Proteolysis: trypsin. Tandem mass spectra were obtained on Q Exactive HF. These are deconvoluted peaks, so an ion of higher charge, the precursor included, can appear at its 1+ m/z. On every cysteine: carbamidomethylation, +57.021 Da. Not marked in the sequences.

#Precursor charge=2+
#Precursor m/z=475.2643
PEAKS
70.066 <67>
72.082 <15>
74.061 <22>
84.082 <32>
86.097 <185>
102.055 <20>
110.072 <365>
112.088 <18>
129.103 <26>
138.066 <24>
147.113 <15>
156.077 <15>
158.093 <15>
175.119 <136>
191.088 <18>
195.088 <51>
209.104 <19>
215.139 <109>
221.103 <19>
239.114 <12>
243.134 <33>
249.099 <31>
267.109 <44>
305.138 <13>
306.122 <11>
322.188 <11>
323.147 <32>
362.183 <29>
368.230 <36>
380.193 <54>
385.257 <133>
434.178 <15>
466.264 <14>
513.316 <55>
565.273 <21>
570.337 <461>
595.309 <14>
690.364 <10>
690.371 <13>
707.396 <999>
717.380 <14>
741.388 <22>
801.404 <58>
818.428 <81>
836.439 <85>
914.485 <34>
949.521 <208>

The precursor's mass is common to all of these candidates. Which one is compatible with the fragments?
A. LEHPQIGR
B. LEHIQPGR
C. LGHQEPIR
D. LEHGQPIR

D fits best. Matches (b and y ions) = 6 for A, 6 for B, 4 for C and 9 for D.

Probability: 99%
Assignments:
ion	m/z
y1	175.119
y3	385.257
y4	513.316
y5	570.337
y6	707.396
y7	836.439
b2	243.134
b3	380.193
b5	565.273
y1-NH3	158.093
y3-NH3	368.230
y6-NH3	690.371
y7-H2O	818.428
b3-H2O	362.183
a2	215.139
precursor-H2O^2+	466.264
precursor	949.521
internal HG	195.088
internal EH-CO	239.114
internal EH-H2O	249.099
internal EH	267.109
internal HGQ	323.147
P immonium	70.066
L/I immonium	86.097
E immonium	102.055
H immonium	110.072
R-NH3 immonium	112.088